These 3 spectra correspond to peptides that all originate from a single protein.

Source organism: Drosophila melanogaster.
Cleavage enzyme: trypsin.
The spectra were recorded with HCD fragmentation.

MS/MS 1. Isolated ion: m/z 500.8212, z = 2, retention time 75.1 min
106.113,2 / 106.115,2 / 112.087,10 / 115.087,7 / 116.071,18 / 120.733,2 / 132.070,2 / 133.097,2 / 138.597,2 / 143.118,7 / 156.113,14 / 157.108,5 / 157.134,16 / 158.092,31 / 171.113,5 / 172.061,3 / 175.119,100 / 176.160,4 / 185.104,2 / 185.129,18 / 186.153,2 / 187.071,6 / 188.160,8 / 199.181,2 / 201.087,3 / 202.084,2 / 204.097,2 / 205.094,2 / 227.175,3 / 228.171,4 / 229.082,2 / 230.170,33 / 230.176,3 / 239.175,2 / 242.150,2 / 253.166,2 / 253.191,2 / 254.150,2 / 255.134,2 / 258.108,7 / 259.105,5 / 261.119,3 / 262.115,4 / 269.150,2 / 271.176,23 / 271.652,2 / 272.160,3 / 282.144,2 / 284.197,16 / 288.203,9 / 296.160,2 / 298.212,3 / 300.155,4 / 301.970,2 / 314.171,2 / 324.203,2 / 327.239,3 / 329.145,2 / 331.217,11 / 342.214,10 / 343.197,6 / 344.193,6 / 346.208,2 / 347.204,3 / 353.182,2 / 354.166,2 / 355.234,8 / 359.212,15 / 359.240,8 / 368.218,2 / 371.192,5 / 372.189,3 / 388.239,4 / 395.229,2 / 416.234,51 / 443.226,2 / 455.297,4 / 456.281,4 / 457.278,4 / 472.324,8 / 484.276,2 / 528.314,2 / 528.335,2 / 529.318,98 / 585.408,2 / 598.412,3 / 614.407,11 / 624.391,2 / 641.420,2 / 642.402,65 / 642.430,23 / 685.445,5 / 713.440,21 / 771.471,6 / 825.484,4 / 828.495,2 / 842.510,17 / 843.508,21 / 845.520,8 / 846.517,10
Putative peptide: [TMT6plex]-EGILALR, 99%
Assignments: y1 (175.119), b3 (529.318), b4 (642.402), b2 (416.234), cleaved tag (230.170), y1-NH3 (158.092), y2-NH3 (271.176), y6 (642.430), b5 (713.440), internal LA (185.129), internal LA-CO (157.134), internal GIL (284.197), b1 (359.212), a4 (614.407), a1 (331.217), y3-NH3 (342.214), immonium R-NH3 (112.087), y2 (288.203), internal GILA (355.234), y3 (359.240), y4 (472.324), internal GI-CO (143.118), y1-H2O (157.108), a5 (685.445), internal GI (171.113), a2 (388.239), y4-NH3 (455.297), internal ILA (298.212), internal IL (227.175), internal IL-CO (199.181), y5 (585.408), b4-H2O (624.391)

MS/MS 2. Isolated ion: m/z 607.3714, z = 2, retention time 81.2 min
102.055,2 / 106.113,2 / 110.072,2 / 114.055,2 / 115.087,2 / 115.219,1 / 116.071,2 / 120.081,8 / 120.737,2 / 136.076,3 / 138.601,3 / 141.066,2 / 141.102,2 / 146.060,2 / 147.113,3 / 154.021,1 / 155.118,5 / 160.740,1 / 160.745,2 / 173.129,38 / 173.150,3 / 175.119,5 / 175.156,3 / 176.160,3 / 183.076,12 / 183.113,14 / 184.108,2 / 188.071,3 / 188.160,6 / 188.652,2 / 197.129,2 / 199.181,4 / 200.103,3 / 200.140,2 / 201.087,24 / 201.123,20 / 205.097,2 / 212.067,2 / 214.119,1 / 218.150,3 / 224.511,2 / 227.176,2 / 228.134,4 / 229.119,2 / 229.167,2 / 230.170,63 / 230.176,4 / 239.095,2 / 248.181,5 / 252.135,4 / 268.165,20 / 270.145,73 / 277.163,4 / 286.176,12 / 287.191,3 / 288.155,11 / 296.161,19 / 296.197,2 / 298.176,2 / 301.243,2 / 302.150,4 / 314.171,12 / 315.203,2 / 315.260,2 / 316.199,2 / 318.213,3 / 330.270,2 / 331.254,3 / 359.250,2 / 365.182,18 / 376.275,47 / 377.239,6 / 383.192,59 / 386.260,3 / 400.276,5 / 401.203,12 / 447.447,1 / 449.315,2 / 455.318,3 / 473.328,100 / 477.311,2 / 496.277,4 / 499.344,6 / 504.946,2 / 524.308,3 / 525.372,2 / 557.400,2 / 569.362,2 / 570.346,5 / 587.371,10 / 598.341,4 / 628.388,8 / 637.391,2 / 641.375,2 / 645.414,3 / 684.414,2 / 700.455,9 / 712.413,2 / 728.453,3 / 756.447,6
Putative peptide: [Acetyl]-ASISLLNPK[TMT6plex], 99%
Assignments: y2 (473.328), internal SIS-H2O (270.145), cleaved tag (230.170), b4-H2O (383.192), y1 (376.275), internal SI-CO (173.129), b2 (201.087), internal SI (201.123), b3-H2O (296.161), internal SI-H2O (183.113), b3 (314.171), b4 (401.203), a3 (286.176), b2-H2O (183.076), internal SIS (288.155), y3 (587.371), y4 (700.455), y3-NH3 (570.346), b5-H2O (496.277), internal LL-CO (199.181), internal LN (228.134), y2-H2O (455.318), internal LL (227.176), y3-H2O (569.362), y1-NH3 (359.250), b1 (114.055), internal LN-CO (200.140)

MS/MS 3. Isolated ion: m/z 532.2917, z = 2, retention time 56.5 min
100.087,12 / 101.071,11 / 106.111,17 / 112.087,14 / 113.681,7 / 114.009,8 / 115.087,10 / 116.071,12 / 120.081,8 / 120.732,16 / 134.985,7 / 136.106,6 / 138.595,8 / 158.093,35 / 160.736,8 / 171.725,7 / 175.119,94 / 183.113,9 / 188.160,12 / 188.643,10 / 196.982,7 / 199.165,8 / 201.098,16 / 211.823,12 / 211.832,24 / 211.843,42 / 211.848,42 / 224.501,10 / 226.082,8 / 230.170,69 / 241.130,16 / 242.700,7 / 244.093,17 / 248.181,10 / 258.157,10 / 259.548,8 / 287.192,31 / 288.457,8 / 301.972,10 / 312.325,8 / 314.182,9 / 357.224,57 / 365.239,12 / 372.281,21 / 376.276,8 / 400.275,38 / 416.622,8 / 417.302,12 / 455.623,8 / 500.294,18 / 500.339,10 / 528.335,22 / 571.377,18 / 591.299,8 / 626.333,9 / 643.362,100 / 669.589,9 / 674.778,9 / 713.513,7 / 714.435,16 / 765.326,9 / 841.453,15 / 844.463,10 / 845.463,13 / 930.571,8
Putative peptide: [TMT6plex]-GLQDVM[Oxidation]R, 95%
Assignments: b4 (643.362), y1 (175.119), cleaved tag (230.170), y3-CH4SO (357.224), b2 (400.275), y1-NH3 (158.093), b1 (287.192), b3 (528.335), a2 (372.281), precursor-CH4SO++ (500.294), immonium R-NH3 (112.087), immonium Q (101.071), a3 (500.339), y2-CH4SO (258.157), b4-NH3 (626.333)

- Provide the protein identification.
  Chaperonin containing TCP1 subunit 6 (CCT6, Q9VXQ5).

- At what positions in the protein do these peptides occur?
  ASISLLNPK (2-10), GLQDVMR (29-35), EGILALR (310-316).

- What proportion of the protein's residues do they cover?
  Covered residues: 23/533 (4%).